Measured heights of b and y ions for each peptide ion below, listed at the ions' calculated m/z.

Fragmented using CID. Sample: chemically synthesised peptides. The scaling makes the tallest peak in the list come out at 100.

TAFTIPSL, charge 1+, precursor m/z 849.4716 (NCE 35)
'316.187' '16.39' y3
'320.160' '3.28' b3
'421.208' '8.20' b4
'429.271' '3.28' y4
'530.318' '1.64' y5
'534.292' '100.00' b5
'631.345' '3.28' b6
'677.387' '3.28' y6
'718.377' '3.28' b7

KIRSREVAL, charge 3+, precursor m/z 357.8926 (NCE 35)
'132.102' '29.03' y1
'203.139' '6.45' y2
'337.695' '9.68' y6²⁺
'385.735' '6.45' b6²⁺
'415.746' '9.68' y7²⁺
'435.269' '6.45' b7²⁺
'470.788' '100.00' b8²⁺
'472.288' '74.17' y8²⁺

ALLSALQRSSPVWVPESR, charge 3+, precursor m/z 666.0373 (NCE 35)
'244.627' '2.00' y4²⁺
'262.151' '5.00' y2
'294.161' '2.00' y5²⁺
'298.213' '5.00' b3
'385.245' '4.00' b4
'387.201' '6.00' y6²⁺
'391.194' '3.00' y3
'427.266' '14.00' b8²⁺
'436.735' '3.00' y7²⁺
'456.282' '10.00' b5
'470.782' '5.00' b9²⁺
'485.261' '100.00' y8²⁺
'488.246' '60.99' y4
'514.298' '26.00' b10²⁺
'528.777' '10.00' y9²⁺
'562.825' '9.00' b11²⁺
'569.366' '10.00' b6
'572.293' '8.00' y10²⁺
'587.315' '30.00' y5
'612.359' '40.99' b12²⁺
'650.344' '30.00' y11²⁺
'697.424' '6.00' b7
'705.399' '27.00' b13²⁺
'714.373' '25.00' y12²⁺
'754.933' '77.00' b14²⁺
'770.915' '27.00' y13²⁺
'773.394' '52.00' y6
'803.459' '18.99' b15²⁺
'806.434' '20.00' y14²⁺
'849.950' '54.00' y15²⁺
'853.525' '9.00' b8
'867.981' '12.00' b16²⁺
'872.462' '9.00' y7
'906.492' '40.99' y16²⁺
'911.497' '7.00' b17²⁺
'940.557' '10.00' b9
'963.034' '1.00' y17²⁺
'969.515' '52.98' y8
'1027.589' '58.01' b10
'1056.547' '3.00' y9
'1143.579' '3.00' y10
'1223.711' '7.00' b12
'1409.790' '1.00' b13

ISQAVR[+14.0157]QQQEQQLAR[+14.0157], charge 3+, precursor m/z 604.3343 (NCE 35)
'189.135' '4.00' y1
'201.123' '5.00' b2
'260.172' '11.00' y2
'315.190' '3.00' y5²⁺
'329.182' '4.00' b3
'373.256' '17.00' y3
'379.711' '2.00' y6²⁺
'399.235' '3.00' b7²⁺
'400.219' '11.00' b4
'443.741' '6.00' y7²⁺
'463.264' '11.00' b8²⁺
'499.287' '14.00' b5
'501.314' '24.00' y4
'507.770' '6.00' y8²⁺
'527.294' '22.00' b9²⁺
'571.799' '11.00' y9²⁺
'591.815' '33.01' b10²⁺
'629.373' '31.01' y5
'655.844' '21.00' b11²⁺
'656.858' '74.02' y10²⁺
'669.404' '8.00' b6
'706.392' '33.01' y11²⁺
'719.873' '12.00' b12²⁺
'741.910' '56.01' y12²⁺
'758.416' '31.01' y6
'776.416' '16.00' b13²⁺
'797.463' '29.00' b7
'805.940' '100.00' y13²⁺
'811.934' '14.00' b14²⁺
'849.456' '36.01' y14²⁺
'886.474' '16.00' y7
'925.521' '7.00' b8
'1014.533' '2.00' y8
'1053.580' '3.00' b9
'1182.623' '2.00' b10

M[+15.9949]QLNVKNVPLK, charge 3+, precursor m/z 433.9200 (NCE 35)
'147.113' '8.00' y1
'179.128' '1.00' y3²⁺
'228.663' '3.00' y4²⁺
'260.197' '5.00' y2
'276.101' '13.00' b2
'285.684' '2.00' y5²⁺
'349.732' '4.00' y6²⁺
'357.250' '100.00' y3
'365.699' '14.00' b6²⁺
'389.185' '21.00' b3
'399.266' '8.00' y7²⁺
'422.721' '46.00' b7²⁺
'456.318' '49.00' y4
'472.255' '35.01' b8²⁺
'503.228' '10.00' b4
'512.829' '29.00' y9²⁺
'520.781' '6.00' b9²⁺
'570.361' '33.01' y5
'576.859' '11.00' y10²⁺
'602.297' '2.00' b5
'698.456' '5.00' y6
'730.392' '4.00' b6
'844.435' '1.00' b7